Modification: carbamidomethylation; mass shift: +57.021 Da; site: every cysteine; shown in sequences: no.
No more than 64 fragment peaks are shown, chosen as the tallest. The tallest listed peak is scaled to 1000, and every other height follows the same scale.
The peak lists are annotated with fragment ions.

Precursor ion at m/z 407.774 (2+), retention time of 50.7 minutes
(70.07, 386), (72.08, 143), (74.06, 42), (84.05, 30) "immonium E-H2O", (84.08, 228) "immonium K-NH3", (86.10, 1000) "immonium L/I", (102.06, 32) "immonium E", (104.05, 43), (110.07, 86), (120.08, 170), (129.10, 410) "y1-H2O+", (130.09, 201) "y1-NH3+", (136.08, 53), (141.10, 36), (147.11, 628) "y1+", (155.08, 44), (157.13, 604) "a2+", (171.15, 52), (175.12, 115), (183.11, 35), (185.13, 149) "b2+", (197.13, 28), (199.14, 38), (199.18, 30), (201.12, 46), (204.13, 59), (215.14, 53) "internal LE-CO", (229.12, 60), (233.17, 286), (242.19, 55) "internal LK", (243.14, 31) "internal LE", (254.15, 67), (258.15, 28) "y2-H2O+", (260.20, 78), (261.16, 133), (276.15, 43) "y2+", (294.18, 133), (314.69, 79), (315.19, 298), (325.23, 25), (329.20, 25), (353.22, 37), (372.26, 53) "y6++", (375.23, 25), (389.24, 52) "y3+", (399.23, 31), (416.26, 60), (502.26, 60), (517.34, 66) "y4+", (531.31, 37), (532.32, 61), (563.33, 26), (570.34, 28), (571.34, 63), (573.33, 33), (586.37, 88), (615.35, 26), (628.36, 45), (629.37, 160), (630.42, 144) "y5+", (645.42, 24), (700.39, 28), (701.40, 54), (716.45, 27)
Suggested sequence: ALLKLEK - very high
Calculated monoisotopic mass: 813.5324 Da; Share of listed intensity explained: 52%; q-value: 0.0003; Precursor neutral mass: 813.533 Da

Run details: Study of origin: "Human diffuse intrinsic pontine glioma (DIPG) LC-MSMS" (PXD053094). Sample source (organism): Homo sapiens. Recorded for this sample: material: anti-Flag immunoprecipitate from whole-cell lysate; extract: Flag affinity pull-down, SDS-PAGE gel bands. Peptides were produced with trypsin as the protease. Recorded with HCD fragmentation (instrument: Q Exactive HF).